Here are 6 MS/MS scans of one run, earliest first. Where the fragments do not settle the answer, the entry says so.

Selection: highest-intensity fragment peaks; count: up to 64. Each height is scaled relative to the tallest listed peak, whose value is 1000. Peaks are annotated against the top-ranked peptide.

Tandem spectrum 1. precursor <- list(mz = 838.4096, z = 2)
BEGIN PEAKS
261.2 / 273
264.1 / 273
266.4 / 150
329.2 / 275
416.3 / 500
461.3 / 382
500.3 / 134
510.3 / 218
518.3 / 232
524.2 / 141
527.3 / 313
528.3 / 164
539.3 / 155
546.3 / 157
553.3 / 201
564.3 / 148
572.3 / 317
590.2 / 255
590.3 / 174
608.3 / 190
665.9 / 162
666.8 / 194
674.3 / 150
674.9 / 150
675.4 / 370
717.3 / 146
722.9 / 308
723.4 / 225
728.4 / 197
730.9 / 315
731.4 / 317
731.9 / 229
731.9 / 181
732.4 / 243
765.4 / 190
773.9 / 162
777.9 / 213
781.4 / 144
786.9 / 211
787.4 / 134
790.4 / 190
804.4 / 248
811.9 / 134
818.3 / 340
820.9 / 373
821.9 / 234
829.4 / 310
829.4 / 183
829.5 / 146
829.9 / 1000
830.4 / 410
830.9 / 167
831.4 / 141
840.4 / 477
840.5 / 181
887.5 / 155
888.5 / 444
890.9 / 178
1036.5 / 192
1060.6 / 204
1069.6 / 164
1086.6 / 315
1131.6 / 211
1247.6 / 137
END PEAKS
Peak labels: b3 329.2; b4 416.3; y4 461.3; b5-H2O 527.3; y5-H2O 572.3; y5 590.2; y12++ 674.3; y13++ 730.9; y14++ 781.4; parent-H2O++ 829.4; y7 888.5; y9 1060.6; b10-NH3 1069.6; b10 1086.6; y10 1131.6
Interpretation: NTISEAGDK(+57.02)LEQADK
Probability correct: 0.70
Could also be: another sequence or form - 0.30

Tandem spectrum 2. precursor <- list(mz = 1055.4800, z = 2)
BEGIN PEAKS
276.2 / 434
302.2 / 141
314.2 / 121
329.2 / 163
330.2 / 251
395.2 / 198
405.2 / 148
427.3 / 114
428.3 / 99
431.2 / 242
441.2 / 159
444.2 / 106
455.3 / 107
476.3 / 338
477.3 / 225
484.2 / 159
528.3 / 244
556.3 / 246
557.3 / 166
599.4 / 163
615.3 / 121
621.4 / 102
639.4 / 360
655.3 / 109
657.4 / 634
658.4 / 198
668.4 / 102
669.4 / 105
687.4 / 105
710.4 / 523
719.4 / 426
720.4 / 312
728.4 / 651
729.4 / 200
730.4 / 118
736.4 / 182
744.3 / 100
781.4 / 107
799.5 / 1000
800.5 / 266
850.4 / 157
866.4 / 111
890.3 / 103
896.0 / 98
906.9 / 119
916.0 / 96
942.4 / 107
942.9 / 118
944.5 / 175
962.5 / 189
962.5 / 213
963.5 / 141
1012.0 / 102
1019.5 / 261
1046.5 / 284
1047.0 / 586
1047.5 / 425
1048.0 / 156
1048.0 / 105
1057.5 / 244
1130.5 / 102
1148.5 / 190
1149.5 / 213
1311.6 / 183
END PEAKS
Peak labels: y2 276.2; y3 405.2; b4 427.3; y4 476.3; a5 528.3; b5 556.3; b6-H2O 639.4; b6 657.4; b6 isotope 658.4; b7-H2O 710.4; y6 719.4; b7 728.4; b7 isotope 729.4; b8-H2O 781.4; b8 799.5; b8 isotope 800.5; y16++ 906.9; y17++ 942.4; b9-H2O 944.5; y8 962.5; y9 1019.5; parent-H2O++ 1046.5; y10-H2O or b11-H2O 1130.5; y10 1148.5; y11 1311.6
Interpretation: ILAEETAAYEGNENEAEKE
Probability correct: 0.99
Mods: none | Precursor mass error: +3.2 ppm | Order not fixed by the main ion series: N12-E13, N14-E15, K18-E19

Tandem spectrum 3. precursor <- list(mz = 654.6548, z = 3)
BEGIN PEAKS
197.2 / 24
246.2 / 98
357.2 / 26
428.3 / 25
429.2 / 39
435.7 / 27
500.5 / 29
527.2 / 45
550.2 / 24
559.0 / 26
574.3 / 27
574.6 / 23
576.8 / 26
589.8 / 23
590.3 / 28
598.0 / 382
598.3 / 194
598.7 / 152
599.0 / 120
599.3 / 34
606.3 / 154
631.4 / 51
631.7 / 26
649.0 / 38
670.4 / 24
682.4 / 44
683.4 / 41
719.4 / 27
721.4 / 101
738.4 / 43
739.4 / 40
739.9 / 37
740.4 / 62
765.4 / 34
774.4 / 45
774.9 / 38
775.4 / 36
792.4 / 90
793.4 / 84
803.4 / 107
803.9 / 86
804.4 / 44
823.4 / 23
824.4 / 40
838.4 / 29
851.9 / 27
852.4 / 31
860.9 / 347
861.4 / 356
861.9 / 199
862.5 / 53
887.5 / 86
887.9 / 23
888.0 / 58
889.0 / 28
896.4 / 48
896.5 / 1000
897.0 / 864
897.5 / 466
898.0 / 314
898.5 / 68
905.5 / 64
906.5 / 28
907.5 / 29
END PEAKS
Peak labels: y2 246.2; y11++ 589.8; y17+++ 598.0; b7 598.3; y6 606.3; y7 721.4; y13++ 739.9; y8-H2O 774.4; y8 792.4; y15++ 803.9; y16++ 860.9; y9-H2O or y17-H2O++ 887.5; y17++ 896.5; y9 905.5; y9 isotope 906.5
Interpretation: AVANGANWSK(+58.01)LADSTGDVK
Probability correct: 0.70
Could also be: another sequence or form - 0.30

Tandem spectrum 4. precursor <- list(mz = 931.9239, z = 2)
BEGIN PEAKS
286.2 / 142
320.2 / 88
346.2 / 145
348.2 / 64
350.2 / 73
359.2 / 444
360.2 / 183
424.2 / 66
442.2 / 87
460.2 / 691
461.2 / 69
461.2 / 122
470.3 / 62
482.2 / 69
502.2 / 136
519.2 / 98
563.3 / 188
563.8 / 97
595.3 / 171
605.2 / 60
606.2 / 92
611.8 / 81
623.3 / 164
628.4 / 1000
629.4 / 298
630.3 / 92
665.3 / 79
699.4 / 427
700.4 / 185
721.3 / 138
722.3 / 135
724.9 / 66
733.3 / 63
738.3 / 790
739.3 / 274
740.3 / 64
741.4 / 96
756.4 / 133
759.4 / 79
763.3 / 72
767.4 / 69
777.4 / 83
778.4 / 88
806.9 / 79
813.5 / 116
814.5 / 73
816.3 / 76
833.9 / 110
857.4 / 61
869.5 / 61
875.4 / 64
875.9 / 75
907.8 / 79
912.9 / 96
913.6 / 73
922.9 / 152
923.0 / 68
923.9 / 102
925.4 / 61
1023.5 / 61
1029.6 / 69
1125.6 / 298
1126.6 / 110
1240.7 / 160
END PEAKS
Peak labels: b3 359.2; b4-H2O 442.2; b4 or y4 460.2; y11++ 563.3; a5 595.3; b5-H2O 605.2; b5-NH3 606.2; y12-H2O++ 611.8; b5 623.3; y6 628.4; y6 isotope 629.4; y7 699.4; y7 isotope 700.4; b6-NH3 721.3; b6 738.3; b6 isotope 739.3; y9 913.6; parent-H2O++ 922.9; a9 1023.5; y11 1125.6; y11 isotope 1126.6; y12 1240.7
Interpretation: NDETYDPDTLAPALDGR
Probability correct: 0.90
Mods: none | Precursor mass error: +0.1 ppm | Order not fixed by the main ion series: N1-E3, T4-Y5, P7-D8, T9-L10, P12-R17

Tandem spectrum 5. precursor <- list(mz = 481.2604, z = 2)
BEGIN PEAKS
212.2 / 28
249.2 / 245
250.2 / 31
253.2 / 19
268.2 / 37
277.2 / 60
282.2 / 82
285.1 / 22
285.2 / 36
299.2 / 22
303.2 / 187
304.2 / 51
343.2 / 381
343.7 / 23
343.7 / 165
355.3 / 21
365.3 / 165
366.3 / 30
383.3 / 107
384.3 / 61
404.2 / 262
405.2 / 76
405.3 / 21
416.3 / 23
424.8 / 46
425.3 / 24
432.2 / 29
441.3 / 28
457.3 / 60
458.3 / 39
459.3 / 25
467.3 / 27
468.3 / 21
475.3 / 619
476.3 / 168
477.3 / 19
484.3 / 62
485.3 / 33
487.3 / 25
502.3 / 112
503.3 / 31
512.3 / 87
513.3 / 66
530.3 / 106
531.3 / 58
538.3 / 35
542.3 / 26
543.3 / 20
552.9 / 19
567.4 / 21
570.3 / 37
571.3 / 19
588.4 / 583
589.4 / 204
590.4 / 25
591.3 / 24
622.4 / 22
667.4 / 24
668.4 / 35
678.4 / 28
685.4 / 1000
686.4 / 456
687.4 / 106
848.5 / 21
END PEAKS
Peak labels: a2 249.2; b2 277.2; y2-H2O 285.2; y2 303.2; y6++ 343.2; y3 404.2; y3 isotope 405.2; y7++ 424.8; y4-H2O 457.3; y4 475.3; y4 isotope 476.3; b4 487.3; a5 530.3; y5-H2O 570.3; y5 588.4; y5 isotope 589.4; y6-H2O 667.4; y6 685.4; y6 isotope 686.4; y7 848.5
Interpretation: LYPLATFH
Probability correct: 0.99
Mods: none | Precursor mass error: -0.7 ppm | Order not fixed by the main ion series: F7-H8

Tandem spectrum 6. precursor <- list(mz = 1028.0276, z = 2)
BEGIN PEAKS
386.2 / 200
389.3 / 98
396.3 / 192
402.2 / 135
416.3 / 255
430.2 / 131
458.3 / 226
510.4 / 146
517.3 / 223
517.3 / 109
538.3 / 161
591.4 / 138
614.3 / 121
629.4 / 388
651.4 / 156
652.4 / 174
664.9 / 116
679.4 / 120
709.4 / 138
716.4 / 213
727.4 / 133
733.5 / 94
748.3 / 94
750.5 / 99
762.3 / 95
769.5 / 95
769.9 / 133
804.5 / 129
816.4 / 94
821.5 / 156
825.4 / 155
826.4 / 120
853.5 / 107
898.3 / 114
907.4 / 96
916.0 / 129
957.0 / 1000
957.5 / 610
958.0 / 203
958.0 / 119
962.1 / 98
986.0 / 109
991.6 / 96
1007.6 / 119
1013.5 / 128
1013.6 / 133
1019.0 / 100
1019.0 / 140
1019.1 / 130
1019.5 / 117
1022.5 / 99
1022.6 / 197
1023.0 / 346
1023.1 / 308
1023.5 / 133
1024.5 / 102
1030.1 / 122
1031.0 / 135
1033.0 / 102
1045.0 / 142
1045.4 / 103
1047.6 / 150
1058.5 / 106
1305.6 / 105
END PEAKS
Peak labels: y3-NH3 402.2; a6 510.4; b6 538.3; y5 629.4; b7 651.4; y6 716.4; b8-NH3 733.5; b8 750.5; b9-NH3 804.5; b9 821.5; y18++ 957.0; y8 991.6; b11 1007.6; parent-H2O++ 1019.0; b12-NH3 1047.6; y12 1305.6
Interpretation: AAPGIQLVAGEGFQSPLEDR
Probability correct: 0.90
Mods: none | Precursor mass error: -1.3 ppm | Order not fixed by the main ion series: P3-Q6, G10-E11, F13-Q14, P16-R20

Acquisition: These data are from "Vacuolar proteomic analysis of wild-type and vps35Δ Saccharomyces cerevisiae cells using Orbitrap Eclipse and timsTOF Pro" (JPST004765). In terms of species, the sample is from Saccharomyces cerevisiae. Vacuoles isolated from stationary-phase yeast cells; label-free LC-MS/MS acquired on Orbitrap Eclipse and timsTOF Pro for cross-validation. Conditions of this sample: strain: BY4741; material: isolated vacuoles; genotype: vps35 deletion; time: stationary phase. The digesting enzyme was trypsin. Expect fragment mass errors of up to 0.5 m/z.